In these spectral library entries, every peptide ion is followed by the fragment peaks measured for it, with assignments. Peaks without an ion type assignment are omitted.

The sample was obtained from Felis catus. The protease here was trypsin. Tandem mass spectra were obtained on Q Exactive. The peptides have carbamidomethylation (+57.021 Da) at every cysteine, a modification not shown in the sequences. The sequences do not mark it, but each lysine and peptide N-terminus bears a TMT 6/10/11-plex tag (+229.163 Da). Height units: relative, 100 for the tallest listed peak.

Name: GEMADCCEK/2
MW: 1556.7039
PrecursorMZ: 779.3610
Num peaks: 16
230.170 100 cleaved tag
259.197 3 a1
287.192 4 b1
376.276 45 y1
388.239 13 a2
416.232 26 b2
505.316 14 y2
547.275 14 b3
618.307 6 b4
665.349 22 y3
733.345 36 b5
825.376 15 y4
940.403 4 y5
1142.479 4 y7
1154.452 4 a8
1182.459 4 b8
Assignment confidence: 0.99

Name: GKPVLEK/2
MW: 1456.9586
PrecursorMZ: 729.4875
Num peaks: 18
230.170 100 cleaved tag
259.198 1 a1
287.193 5 b1
376.276 37 y1
505.319 15 y2
586.397 4 y6++
616.455 20 a2
618.404 7 y3
644.449 30 b2
720.483 2 p-H2O++
741.505 1 b3
796.524 2 y5-H2O
812.577 6 a4
814.523 38 y5
840.575 9 b4
925.665 3 a5
953.650 6 b5
1082.700 9 b6
Assignment confidence: 0.98

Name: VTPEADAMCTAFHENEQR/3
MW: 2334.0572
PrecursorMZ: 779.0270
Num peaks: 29
104.053 42 immonium M
110.072 50 immonium H
120.081 20 immonium F
133.043 29 immonium C(cam)
158.093 7 y1-NH3
175.119 34 y1
187.072 8 AD internal
199.108 7 TP internal
227.103 12 PE internal
230.170 100 cleaved tag
301.245 12 a1
303.178 33 y2
329.239 23 b1
406.688 22 y6++
413.164 13 PEAD internal
430.286 47 b2
546.264 24 y4
656.381 35 b4
675.306 28 y5
727.418 15 b5
812.364 40 y6
842.446 69 b6
913.483 49 b7
959.429 31 y7
1026.515 9 b8-H2O
1030.468 25 y8
1044.522 22 b8
1131.525 16 y9
1291.555 20 y10
Assignment confidence: 0.99